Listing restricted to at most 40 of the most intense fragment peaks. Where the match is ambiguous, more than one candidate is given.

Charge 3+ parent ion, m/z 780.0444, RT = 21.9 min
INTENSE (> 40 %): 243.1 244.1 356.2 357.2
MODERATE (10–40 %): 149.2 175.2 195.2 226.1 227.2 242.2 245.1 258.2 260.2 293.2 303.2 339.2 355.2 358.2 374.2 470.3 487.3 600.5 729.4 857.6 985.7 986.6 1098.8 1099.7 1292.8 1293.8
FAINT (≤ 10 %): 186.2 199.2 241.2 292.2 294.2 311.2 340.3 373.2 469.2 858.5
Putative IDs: {"MQEDQGQTQGHLQQELIAQR": "very strong, 99%"}
Modifications: none; Elemental formula: C95H156N32O35S; Bond coverage: 11 of 19; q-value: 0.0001; Source protein: Kinectin isoform X1 (LOC409414, A0A7M7L2R2); Protein positions: 427-446
Fragment ions:
b2-NH3	243.1
y3-H2O	356.2
b2	260.2
y3	374.2
y9	1098.8
y8	985.7
y7	857.6
y1	175.2
y5	600.5
y4	487.3
y9 13C	1099.7
b2-H2O	242.2
y11	1292.8
y4-NH3	470.3
y6	729.4
y8 13C	986.6
y2	303.2
y7 13C	858.5

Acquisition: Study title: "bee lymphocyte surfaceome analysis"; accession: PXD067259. The biological material was derived from Apis mellifera. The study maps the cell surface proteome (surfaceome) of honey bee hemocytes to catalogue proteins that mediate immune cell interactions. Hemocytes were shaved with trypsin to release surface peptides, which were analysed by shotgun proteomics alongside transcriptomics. The sample: material: hemocytes; extract: cell-surface tryptic shaving peptides. Cleaved with trypsin. Peptides were fragmented with HCD and the spectra were recorded on Orbitrap Exploris 240. MS2 resolution: low (0.5 m/z tolerance).